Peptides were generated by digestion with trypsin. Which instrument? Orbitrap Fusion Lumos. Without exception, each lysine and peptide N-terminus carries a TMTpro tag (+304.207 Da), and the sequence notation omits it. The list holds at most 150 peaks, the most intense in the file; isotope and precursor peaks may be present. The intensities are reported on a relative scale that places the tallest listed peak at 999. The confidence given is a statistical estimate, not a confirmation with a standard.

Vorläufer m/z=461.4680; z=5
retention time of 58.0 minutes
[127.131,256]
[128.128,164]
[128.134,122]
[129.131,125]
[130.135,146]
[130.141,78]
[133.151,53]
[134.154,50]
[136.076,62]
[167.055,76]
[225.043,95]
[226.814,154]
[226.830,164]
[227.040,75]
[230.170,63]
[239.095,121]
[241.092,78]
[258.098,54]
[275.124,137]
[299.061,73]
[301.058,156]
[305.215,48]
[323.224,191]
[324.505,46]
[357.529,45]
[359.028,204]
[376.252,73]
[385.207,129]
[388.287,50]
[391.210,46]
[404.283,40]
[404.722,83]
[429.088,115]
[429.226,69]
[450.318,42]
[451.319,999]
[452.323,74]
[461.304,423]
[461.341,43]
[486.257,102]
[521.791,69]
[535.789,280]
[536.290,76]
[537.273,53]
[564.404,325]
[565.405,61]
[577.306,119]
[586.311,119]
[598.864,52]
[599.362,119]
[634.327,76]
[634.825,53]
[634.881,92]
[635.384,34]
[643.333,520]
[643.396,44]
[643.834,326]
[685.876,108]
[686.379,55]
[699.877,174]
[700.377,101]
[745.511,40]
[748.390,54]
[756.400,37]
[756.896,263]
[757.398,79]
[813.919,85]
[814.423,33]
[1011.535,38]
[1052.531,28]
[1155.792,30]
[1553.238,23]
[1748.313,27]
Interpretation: HHQTYVTNLNNLIK
P(correct): 99%
Molecular formula: C91[13C]14H169N25[15N]4O28; Calculated mass: 2302.3043 Da; Intensity explained: 61%; Bonds covered: 10 of 13
Identified fragments:
y1	451.32
y2	564.40
b4 2+	404.72
b5 2+	486.26
b5 3+	324.51
b6 2+	535.79
b6 3+	357.53
b7 2+	586.31
b7 3+	391.21
b8 2+	643.33
b8 3+	429.23
b9 2+	699.88
b10 2+	756.90
b11 2+	813.92
b7-H2O 2+	577.31
b8-H2O 2+	634.33
b10-NH3 2+	748.39
Y immonium	136.08
cleaved tag	305.22
reporter	127.13
reporter	128.13
reporter	128.13
reporter	129.13
reporter	130.14
reporter	130.14
reporter	133.15
reporter	134.15
y1 isotope	452.32
b6 2+ isotope	536.29
y2 isotope	565.41
b8-H2O 2+ isotope	634.83
b8 2+ isotope	643.83
b9 2+ isotope	700.38
b10 2+ isotope	757.40
b11 2+ isotope	814.42